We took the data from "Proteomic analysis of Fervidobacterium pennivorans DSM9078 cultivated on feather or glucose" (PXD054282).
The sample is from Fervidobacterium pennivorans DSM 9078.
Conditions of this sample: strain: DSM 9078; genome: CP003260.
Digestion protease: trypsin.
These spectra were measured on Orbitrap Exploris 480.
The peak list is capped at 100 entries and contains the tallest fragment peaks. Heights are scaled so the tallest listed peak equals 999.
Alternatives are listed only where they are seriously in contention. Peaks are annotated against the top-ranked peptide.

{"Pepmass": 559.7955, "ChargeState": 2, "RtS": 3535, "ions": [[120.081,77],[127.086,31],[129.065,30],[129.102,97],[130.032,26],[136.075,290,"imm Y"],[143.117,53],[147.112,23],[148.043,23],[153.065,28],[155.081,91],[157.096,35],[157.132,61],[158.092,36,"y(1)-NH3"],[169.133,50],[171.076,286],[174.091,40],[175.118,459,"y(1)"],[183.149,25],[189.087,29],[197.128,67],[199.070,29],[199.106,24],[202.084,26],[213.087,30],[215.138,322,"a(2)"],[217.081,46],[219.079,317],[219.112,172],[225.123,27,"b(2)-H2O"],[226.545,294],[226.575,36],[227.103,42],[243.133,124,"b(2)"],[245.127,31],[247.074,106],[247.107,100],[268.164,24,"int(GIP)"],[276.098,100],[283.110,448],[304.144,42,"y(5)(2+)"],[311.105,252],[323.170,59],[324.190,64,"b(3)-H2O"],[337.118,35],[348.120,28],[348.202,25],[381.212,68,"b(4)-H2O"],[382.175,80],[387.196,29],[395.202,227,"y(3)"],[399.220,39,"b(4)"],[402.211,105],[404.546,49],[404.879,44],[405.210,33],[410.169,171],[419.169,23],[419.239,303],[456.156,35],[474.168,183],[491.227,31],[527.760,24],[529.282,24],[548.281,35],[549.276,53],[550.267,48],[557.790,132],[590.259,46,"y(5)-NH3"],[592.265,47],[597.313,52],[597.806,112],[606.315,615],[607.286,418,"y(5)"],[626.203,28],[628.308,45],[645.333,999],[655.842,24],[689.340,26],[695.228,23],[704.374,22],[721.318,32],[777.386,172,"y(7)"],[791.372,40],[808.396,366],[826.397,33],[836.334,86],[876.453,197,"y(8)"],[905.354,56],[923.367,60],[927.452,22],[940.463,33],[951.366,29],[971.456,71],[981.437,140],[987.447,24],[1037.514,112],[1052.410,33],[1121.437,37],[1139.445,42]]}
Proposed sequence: EIVGIPDGYR
Est. probability: 50%
Could also be: ELVGIPDGYR, 50%
Measured neutral mass: 1117.576 Da
Likely interfering peptide: M(ox)YYPEPFR, 2+, precursor 559.75. Ions: 311.105 b(2); 419.239 y(3); 474.168 b(3); 548.281 y(4); 645.333 y(5); 808.396 y(6); 971.456 y(7)